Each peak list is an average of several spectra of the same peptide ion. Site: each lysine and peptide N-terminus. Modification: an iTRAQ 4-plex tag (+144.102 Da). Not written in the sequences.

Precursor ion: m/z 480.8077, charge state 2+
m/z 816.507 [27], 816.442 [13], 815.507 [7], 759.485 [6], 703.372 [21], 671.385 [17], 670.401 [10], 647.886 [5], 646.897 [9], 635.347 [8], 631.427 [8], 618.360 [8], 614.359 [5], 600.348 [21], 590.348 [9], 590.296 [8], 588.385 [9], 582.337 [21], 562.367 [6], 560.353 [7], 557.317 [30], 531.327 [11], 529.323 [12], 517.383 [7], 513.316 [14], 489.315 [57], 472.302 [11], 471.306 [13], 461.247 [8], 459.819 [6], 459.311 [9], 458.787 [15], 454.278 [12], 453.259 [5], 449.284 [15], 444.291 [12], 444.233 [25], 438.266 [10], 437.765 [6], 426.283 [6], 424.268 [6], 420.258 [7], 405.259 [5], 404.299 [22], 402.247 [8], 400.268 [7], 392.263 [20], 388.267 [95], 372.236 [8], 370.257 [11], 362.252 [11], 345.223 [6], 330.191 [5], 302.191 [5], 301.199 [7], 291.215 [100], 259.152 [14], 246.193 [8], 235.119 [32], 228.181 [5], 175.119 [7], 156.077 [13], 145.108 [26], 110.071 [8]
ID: GGANLIK (near certain, 99%)
Chemical formula: C37[13C]6H77N11[15N]2O11; Calculated mass: 959.6008 Da
Peak identities: y(1) at 291.215; b(5) at 557.317; intact tag at 145.108; b(4) at 444.233; y(2) at 404.299; b(2) at 259.152; a(5) at 529.323; b(6) at 670.401; y(4) at 631.427; y(3) at 517.383; y(6) at 759.485; b(3) at 330.191

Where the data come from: In terms of species, the sample is from Plasmodium falciparum. Precursor fragmentation: HCD.